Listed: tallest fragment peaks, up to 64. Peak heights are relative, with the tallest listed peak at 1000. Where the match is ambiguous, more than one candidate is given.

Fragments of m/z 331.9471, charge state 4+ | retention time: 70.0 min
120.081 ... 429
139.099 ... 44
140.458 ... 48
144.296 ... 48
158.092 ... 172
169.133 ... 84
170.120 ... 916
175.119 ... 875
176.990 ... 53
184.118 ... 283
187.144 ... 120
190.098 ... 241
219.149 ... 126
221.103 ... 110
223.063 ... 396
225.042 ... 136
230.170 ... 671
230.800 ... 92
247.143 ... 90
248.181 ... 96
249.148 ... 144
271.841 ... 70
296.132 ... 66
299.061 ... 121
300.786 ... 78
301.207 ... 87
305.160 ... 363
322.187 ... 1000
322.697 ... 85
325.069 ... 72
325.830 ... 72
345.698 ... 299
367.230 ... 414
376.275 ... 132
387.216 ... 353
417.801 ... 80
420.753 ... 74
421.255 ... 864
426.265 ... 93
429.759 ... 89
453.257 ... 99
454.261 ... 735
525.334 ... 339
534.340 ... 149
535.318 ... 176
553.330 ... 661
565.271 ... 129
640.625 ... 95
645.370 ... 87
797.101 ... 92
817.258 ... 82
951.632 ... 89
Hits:
1. (+229.16)-HSVHTLVFR (firm, 99%)
Modified residues: a TMT 6/10/11-plex tag on the N-terminus
Molecular formula: C58[13C]4H98N17[15N]O14
Theoretical neutral mass: 1323.7614 Da
Precursor error: -1.6 ppm
Intensity explained: 66%
Cleavages seen: 8 of 8
Protein: Pleiotropic regulator 1 (PLRG1, O43660)
Location: 8-16
Assignments: y2 = 322.187, y1 = 175.119, y3 = 421.255, b2 = 454.261, intact tag = 230.170, b3 = 553.330, imm(F) = 120.081, b1 = 367.230, y2-NH3 = 305.160, b5-H2O^2 = 387.216, a3 = 525.334, b4^2 = 345.698, b1^2 = 184.118, b3-H2O = 535.318, y1-NH3 = 158.092, y4 = 534.340, VF-CO internal = 219.149, a2 = 426.265, b4^3 = 230.800, VF internal = 247.143

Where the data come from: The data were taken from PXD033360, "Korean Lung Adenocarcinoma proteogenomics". Sample organism: Homo sapiens. Recorded for this sample: material: lung tissue; clinical group: never-smoker lung adenocarcinoma without EGFR or ALK alteration; extract: tryptic peptides, high-pH reversed-phase fraction, global proteome; fraction: 12. enzyme=trypsin. Data were collected with HCD fragmentation on Q Exactive.